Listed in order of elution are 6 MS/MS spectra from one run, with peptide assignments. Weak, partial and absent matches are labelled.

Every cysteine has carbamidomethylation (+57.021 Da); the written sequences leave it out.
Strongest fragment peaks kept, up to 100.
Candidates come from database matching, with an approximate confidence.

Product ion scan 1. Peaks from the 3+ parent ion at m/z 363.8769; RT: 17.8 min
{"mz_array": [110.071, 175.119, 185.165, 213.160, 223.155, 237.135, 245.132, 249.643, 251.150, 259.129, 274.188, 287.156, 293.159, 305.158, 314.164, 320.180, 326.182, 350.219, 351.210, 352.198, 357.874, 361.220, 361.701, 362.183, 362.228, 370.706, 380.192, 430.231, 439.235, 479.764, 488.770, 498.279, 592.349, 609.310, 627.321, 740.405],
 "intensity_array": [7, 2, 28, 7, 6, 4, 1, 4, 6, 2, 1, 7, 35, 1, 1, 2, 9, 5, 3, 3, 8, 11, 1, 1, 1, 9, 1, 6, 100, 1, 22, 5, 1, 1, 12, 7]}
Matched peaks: y(1) +R at 175.119, y(2) +V at 274.188, y(3) +S at 361.220, y(4) +H at 498.279, y(4)(2+) at 249.643, y(5) +E at 627.321, y(5)(2+) at 314.164, y(6) +I at 740.405, y(6)(2+) at 370.706, y(7)(2+) +H at 439.235, y(7)(3+) at 293.159, y(8)(2+) +V at 488.770, y(8)(3+) at 326.182, b(2) +LV at 213.160, b(3) +H at 350.219, b(5) +IE at 592.349, y(5)-18 at 609.310, y(5)-18(2+) at 305.158, y(6)-18(2+) at 361.701, y(7)-18(2+) at 430.231, y(8)-18(2+) at 479.764, a(2) at 185.165, parent-18(3+) at 357.874, HI-28 internal at 223.155, VH internal at 237.135, HI internal at 251.150, HIE-18 internal at 362.183, HIE internal at 380.192, imm(H) at 110.071
Peptide: LVHIEHSVR, 0.99
Intensity explained: 94%

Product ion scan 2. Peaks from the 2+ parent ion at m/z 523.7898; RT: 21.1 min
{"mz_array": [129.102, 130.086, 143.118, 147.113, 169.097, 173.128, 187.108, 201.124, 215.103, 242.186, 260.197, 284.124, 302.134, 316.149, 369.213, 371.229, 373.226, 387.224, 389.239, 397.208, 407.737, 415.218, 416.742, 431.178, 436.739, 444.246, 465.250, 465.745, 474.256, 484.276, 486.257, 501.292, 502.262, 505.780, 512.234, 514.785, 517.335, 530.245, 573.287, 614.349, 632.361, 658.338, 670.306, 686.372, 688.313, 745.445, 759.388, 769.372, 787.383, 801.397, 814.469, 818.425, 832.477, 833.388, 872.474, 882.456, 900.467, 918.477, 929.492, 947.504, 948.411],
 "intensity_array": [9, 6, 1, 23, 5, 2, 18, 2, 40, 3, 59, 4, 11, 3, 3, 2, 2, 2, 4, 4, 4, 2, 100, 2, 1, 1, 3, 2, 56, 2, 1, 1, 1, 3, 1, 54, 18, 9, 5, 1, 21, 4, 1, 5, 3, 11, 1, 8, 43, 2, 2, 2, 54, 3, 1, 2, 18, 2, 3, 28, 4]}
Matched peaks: y(1) +K at 147.113, y(2) +I at 260.197, y(3) +E at 389.239, y(4) +K at 517.335, y(5) +D at 632.361, y(6) +L at 745.445, y(6)(2+) at 373.226, y(7) +S at 832.477, y(7)(2+) at 416.742, y(8) +D at 947.504, y(8)(2+) at 474.256, b(2) +VD at 215.103, b(3) +S at 302.134, b(4) +L at 415.218, b(5) +D at 530.245, b(6) +K at 658.338, b(7) +E at 787.383, b(8) +I at 900.467, y(1)-18 at 129.102, y(1)-17 at 130.086, y(2)-18 at 242.186, y(3)-18 at 371.229, y(5)-18 at 614.349, y(7)-18 at 814.469, y(7)-18(2+) at 407.737, y(8)-18 at 929.492, y(8)-18(2+) at 465.250, y(8)-17(2+) at 465.745, b(3)-18 at 284.124, b(4)-18 at 397.208, b(5)-18 at 512.234, b(7)-18 at 769.372, b(8)-18 at 882.456, a(2) at 187.108, a(4) at 387.224, a(7) at 759.388, a(8) at 872.474, parent-18(2+) at 514.785, SL-28 internal at 173.128, SL internal at 201.124, DSL internal at 316.149, DSLD internal at 431.178, SLDK internal at 444.246, LDKE internal at 486.257
Peptide: VDSLDKEIK, 0.99
Intensity explained: 93%

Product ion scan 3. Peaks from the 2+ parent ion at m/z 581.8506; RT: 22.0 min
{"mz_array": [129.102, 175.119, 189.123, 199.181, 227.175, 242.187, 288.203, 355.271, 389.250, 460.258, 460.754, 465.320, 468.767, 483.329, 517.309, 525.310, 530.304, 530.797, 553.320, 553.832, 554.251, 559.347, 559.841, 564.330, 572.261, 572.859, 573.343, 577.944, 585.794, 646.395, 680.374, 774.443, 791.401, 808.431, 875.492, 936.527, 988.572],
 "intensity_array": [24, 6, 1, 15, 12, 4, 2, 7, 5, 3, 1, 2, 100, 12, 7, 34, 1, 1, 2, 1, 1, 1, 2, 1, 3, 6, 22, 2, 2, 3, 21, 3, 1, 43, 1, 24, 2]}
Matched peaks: y(1) +R at 175.119, y(2) +L at 288.203, y(3) +T at 389.250, y(4) +Q at 517.309, y(5) +Y at 680.374, y(6) +Q at 808.431, y(7) +K at 936.527, y(7)(2+) at 468.767, y(8)(2+) +L at 525.310, b(2) +IL at 227.175, b(3) +K at 355.271, b(4) +Q at 483.329, b(5) +Y at 646.395, b(7) +QT at 875.492, y(6)-17 at 791.401, y(7)-17(2+) at 460.258, b(4)-18 at 465.320, a(2) at 199.181, parent-17(2+) at 573.343, LK internal at 242.187
Peptide: ILKQYQTLR, 0.99
Intensity explained: 85%

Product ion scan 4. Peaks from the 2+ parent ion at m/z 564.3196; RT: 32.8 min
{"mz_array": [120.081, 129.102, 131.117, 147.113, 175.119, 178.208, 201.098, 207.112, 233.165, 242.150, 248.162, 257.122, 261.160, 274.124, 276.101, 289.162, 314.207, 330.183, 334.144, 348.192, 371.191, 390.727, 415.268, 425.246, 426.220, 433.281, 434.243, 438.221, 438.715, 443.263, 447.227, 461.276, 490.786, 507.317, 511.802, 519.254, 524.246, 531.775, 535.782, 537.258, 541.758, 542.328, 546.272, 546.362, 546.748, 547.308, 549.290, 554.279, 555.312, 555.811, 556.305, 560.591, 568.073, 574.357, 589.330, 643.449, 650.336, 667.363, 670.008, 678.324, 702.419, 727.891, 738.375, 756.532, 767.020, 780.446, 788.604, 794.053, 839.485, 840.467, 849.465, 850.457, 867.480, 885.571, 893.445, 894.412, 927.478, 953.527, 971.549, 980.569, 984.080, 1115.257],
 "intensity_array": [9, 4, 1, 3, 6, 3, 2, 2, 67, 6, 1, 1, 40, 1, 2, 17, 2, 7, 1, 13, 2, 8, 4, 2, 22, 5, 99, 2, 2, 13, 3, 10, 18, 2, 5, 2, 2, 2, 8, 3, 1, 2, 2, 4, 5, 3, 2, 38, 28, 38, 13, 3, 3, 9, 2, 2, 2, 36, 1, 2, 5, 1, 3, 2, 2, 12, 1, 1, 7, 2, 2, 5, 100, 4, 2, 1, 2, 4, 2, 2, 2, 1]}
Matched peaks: y(1) +R at 175.119, y(2) +N at 289.162, y(3) +H at 426.220, y(4) +Q at 554.279, y(5) +L at 667.363, y(6) +L at 780.446, y(6)(2+) at 390.727, y(7) +S at 867.480, y(7)(2+) at 434.243, y(8) +I at 980.569, y(8)(2+) at 490.786, b(2) +FI at 261.160, b(3) +S at 348.192, b(4) +L at 461.276, b(5) +L at 574.357, b(6) +Q at 702.419, b(7) +H at 839.485, b(8) +N at 953.527, y(4)-17 at 537.258, y(5)-17 at 650.336, y(7)-18 at 849.465, y(7)-17 at 850.457, b(3)-18 at 330.183, b(4)-18 at 443.263, a(2) at 233.165, a(4) at 433.281, a(5) at 546.362, parent-18(2+) at 555.312, parent-17(2+) at 555.811, LQ internal at 242.150, ISL internal at 314.207, imm(F) at 120.081
Peptide: FISLLQHNR, 0.99
Intensity explained: 84%

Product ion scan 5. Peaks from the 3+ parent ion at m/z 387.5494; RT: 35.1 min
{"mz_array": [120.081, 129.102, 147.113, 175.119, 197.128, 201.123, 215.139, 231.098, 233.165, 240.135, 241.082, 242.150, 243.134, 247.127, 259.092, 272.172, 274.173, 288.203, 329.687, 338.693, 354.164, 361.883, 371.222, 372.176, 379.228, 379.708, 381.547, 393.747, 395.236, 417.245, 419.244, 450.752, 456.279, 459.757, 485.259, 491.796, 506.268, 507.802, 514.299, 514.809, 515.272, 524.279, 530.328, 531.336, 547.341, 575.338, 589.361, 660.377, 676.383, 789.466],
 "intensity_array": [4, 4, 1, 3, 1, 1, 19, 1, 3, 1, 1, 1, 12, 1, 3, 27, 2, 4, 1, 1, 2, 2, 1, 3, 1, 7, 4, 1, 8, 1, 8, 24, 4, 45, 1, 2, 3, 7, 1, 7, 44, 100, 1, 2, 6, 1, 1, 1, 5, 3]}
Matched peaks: y(1) +R at 175.119, y(2) +L at 288.203, y(3) +M at 419.244, y(4) +K at 547.341, y(4)(2+) at 274.173, y(5) +E at 676.383, y(5)(2+) at 338.693, y(6) +L at 789.466, y(6)(2+) at 395.236, y(7)(2+) +E at 459.757, y(8)(2+) +E at 524.279, b(2) +LE at 243.134, b(3) +E at 372.176, b(4) +L at 485.259, y(5)-18(2+) at 329.687, y(7)-18(2+) at 450.752, y(8)-18(2+) at 515.272, b(3)-18 at 354.164, a(2) at 215.139, parent-18(3+) at 381.547, EE-28 internal at 231.098, EE-18 internal at 241.082, EE internal at 259.092
Peptide: LEELEKMLR, 0.99
Intensity explained: 77%

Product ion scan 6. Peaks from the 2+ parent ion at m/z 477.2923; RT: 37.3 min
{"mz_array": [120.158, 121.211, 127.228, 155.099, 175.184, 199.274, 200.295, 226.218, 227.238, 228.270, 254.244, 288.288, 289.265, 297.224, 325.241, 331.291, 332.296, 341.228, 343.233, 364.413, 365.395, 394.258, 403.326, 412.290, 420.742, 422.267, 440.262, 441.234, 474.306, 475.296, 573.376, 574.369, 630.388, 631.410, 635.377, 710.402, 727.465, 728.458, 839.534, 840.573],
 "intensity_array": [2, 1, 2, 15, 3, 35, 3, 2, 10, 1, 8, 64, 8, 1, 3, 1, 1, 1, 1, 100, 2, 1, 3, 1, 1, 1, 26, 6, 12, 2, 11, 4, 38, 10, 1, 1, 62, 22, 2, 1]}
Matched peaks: none made
Peptide: LLPGVADIR, 0.60

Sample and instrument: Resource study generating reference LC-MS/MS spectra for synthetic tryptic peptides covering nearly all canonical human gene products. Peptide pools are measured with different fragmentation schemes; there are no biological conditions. Recorded for this sample: run type: standard. Tandem mass spectra were obtained by HCD. Source: synthetic peptides.